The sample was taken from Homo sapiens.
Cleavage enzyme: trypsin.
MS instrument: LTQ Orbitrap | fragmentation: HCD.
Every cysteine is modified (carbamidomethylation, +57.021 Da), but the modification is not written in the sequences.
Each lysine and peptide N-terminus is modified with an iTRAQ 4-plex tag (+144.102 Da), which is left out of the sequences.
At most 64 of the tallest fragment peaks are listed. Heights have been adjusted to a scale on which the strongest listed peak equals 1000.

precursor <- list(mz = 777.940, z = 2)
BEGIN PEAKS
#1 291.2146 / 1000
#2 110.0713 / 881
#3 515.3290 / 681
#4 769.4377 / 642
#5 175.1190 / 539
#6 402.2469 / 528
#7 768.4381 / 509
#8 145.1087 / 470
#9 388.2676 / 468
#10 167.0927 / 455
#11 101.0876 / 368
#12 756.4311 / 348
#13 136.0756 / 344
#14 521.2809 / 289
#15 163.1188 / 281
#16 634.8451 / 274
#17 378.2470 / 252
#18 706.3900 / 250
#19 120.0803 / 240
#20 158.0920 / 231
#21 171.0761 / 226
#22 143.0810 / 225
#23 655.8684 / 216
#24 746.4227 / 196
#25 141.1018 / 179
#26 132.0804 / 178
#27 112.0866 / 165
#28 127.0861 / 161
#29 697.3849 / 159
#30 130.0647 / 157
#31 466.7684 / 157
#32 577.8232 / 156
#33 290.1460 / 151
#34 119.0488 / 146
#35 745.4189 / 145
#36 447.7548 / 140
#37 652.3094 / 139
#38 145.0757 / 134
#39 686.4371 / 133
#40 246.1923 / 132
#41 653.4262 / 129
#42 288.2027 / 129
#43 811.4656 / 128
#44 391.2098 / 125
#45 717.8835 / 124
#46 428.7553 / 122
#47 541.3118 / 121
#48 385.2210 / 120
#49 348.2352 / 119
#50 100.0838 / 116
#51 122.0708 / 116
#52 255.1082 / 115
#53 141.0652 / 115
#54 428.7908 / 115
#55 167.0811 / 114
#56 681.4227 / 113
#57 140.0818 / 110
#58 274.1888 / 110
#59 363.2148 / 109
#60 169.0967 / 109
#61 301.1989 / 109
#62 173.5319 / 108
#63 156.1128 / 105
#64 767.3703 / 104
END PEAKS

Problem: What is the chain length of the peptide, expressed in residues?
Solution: Residues: 10.

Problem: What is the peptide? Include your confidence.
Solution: TKYETELNLR - 0.99

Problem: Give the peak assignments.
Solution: Imm-R-NH3 (112.0866), Imm-Y (136.0756), tag ion (145.1087), y1-NH3 (158.0920), y1 (175.1190), y2 (288.2027), y3-NH3 (385.2210), y3 (402.2469), y4 (515.3290), a3 (653.4262), b3 (681.4227), y6 (745.4189)

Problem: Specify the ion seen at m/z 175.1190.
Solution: m/z 175.1190: y1, the last residue (R), charge 1+.

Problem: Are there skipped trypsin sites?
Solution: n = 1; after K2.

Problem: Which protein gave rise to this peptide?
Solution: Keratin, type I cytoskeletal 14 (KRT14, P02533), residues 202 to 211.

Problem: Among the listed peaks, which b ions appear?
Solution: b3.